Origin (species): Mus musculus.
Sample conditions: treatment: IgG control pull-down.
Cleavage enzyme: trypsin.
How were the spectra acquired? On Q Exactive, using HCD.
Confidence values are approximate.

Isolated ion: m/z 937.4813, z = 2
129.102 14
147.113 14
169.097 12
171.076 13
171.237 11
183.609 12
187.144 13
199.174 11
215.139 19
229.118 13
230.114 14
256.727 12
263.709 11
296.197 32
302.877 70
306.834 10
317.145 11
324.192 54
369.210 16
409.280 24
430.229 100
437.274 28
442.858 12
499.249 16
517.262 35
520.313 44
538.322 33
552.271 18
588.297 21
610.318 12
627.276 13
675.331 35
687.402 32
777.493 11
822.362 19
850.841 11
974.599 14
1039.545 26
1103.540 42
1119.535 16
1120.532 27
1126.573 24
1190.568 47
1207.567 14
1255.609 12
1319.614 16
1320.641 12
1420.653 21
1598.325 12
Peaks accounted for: 129.102 (y1-H2O), 147.113 (y1), 169.097 (int PA), 215.139 (a2), 230.114 (int TQ), 317.145 (int TQS), 324.192 (b3-H2O), 369.210 (int SPAL), 430.229 (y4), 437.274 (b4-H2O), 499.249 (y5-H2O), 517.262 (y5), 538.322 (b5-H2O), 552.271 (y11^2), 588.297 (y6), 822.362 (y8), 1103.540 (y11), 1190.568 (y12)
Candidate sequences:
1) EIVLTQSPALM[+31.9898]AASPGEK - 40%
2) anything else - 60%
Observed mass: 1872.948 Da